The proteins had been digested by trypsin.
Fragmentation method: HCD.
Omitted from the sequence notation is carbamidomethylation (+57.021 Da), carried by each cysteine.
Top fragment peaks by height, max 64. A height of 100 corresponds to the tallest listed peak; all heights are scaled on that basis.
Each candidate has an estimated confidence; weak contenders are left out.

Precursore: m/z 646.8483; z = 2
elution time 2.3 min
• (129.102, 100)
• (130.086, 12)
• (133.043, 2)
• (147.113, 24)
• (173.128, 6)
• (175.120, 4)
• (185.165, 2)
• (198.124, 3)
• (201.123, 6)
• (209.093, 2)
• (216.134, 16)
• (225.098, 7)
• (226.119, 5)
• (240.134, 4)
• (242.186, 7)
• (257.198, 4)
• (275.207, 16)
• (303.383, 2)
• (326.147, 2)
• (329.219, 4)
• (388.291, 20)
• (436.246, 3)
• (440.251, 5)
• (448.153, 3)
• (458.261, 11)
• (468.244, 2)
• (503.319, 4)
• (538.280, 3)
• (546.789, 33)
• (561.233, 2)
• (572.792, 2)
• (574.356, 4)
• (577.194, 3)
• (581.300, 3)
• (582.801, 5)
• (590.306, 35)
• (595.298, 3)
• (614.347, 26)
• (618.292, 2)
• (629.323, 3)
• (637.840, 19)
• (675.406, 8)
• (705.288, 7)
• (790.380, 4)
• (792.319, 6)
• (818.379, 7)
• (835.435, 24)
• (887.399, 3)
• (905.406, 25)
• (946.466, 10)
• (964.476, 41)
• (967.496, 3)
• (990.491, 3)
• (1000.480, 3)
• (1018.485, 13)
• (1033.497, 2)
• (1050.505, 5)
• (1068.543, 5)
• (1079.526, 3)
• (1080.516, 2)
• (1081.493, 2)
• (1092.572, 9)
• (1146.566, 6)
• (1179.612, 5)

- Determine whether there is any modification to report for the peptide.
  No.

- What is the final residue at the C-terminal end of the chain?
  Lysine, K.

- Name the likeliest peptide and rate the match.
  LSKECTADIKK (almost certain, 99%)

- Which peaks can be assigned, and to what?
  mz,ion
147.113,y(1)
275.207,y(2)
388.291,y(3)
503.319,y(4)
574.356,y(5)
675.406,y(6)
835.435,y(7)
964.476,y(8)
1092.572,y(9)
546.789,y(9)++
1179.612,y(10)
590.306,y(10)++
201.123,b(2)
329.219,b(3)
458.261,b(4)
618.292,b(5)
790.380,b(7)
905.406,b(8)
1018.485,b(9)
129.102,y(1)-H2O
130.086,y(1)-NH3
257.198,y(2)-H2O
946.466,y(8)-H2O
538.280,y(9)-NH3++
581.300,y(10)-H2O++
440.251,b(4)-H2O
887.399,b(8)-H2O
1000.480,b(9)-H2O
173.128,a(2)
990.491,a(9)
637.840,precursor-H2O++
198.124,int SK-H2O
216.134,int SK
242.186,int IK
448.153,int CTAD
133.043,imm(C(cam))

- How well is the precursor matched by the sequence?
  m/z (calc) = 646.8476; error = +1.1 ppm.